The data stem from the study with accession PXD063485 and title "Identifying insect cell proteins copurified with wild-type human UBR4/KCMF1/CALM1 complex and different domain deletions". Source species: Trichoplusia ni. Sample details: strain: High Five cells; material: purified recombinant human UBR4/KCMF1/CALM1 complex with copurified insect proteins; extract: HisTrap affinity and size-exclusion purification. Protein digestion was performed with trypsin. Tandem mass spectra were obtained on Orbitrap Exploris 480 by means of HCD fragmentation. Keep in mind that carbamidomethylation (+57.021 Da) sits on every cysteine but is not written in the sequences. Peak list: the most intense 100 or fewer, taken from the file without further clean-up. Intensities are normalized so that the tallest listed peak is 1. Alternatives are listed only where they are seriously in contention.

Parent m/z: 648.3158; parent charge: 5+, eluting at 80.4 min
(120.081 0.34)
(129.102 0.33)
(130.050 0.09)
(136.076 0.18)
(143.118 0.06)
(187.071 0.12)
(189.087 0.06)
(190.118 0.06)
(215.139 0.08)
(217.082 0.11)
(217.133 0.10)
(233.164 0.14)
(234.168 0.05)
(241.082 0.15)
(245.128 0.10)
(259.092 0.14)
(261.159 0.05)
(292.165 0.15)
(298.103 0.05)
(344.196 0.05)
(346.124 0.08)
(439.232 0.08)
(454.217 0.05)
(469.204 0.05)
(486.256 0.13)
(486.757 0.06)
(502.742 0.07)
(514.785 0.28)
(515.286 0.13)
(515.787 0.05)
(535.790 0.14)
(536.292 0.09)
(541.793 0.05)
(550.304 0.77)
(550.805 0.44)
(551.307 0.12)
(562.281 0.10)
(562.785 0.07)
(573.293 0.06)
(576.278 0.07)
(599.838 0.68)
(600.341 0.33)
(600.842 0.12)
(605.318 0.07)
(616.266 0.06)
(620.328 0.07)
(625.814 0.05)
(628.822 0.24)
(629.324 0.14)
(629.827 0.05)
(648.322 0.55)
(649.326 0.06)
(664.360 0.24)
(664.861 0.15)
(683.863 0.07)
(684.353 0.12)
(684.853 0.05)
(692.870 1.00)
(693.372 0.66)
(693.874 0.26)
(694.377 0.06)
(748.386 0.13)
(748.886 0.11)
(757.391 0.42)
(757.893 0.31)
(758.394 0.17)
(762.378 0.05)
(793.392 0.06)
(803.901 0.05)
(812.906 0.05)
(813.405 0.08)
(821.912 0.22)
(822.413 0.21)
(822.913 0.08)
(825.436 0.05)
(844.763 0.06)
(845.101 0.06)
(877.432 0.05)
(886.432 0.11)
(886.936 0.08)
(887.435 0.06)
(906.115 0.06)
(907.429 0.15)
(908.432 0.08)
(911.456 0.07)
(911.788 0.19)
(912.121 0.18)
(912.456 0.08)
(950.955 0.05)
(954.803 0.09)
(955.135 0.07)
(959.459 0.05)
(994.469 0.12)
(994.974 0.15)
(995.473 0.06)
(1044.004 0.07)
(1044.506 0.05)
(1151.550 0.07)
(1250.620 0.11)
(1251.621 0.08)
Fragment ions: Imm-F at 120.081, y1-H2O at 129.102, Imm-Y at 136.076, internal EG at 187.071, internal SE-CO at 189.087, internal SE at 217.082, internal FP-CO at 217.133, internal EE-H2O at 241.082, internal FP at 245.128, internal EE at 259.092, b2 at 292.165, internal PFV at 344.196, internal SEE at 346.124, b3 at 439.232, b7²⁺ at 454.217, internal PEQN at 469.204, b8²⁺ at 502.742, y8²⁺ at 514.785, y8²⁺ 13C at 515.286, y8²⁺ 13C2 at 515.787, y9-NH3²⁺ at 541.793, y9²⁺ at 550.304, y9²⁺ 13C at 550.805, y9²⁺ 13C2 at 551.307, b9²⁺ at 576.278, y10²⁺ at 599.838, y10²⁺ 13C at 600.341, y10²⁺ 13C2 at 600.842, b10²⁺ at 625.814, y11²⁺ at 664.360, y11²⁺ 13C at 664.861, y12-H2O²⁺ at 683.863, y12-NH3²⁺ at 684.353, y12-NH3²⁺ 13C at 684.853, y12²⁺ at 692.870, y12²⁺ 13C at 693.372, y12²⁺ 13C2 at 693.874, y12²⁺ 13C3 at 694.377, y13-H2O²⁺ at 748.386, y13-H2O²⁺ 13C at 748.886, y13²⁺ at 757.391, y13²⁺ 13C at 757.893, y13²⁺ 13C2 at 758.394, b6 at 793.392, y14-H2O²⁺ at 812.906, y14-NH3²⁺ at 813.405, y14²⁺ at 821.912, y14²⁺ 13C at 822.413, y14²⁺ 13C2 at 822.913, y6-NH3 at 825.436, y15-H2O²⁺ at 877.432, y15²⁺ at 886.432, y15²⁺ 13C at 886.936, y15²⁺ 13C2 at 887.435, b7 at 907.429, b7 13C at 908.432, y16²⁺ at 950.955, y17²⁺ at 994.469, y17²⁺ 13C at 994.974, y17²⁺ 13C2 at 995.473, y18²⁺ at 1044.004, y18²⁺ 13C at 1044.506, b9 at 1151.550, b10 at 1250.620, b10 13C at 1251.621
Best hit: YKFPEQNPFVSEEEEGEVASVGYRYRK
P(correct): 99%
Chemical formula: C146H213N37O47; Calculated monoisotopic mass: 3236.5415 Da; Precursor mass error: +0.4 ppm; Share of listed intensity explained: 76%; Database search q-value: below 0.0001; Precursor neutral mass: 3236.543 Da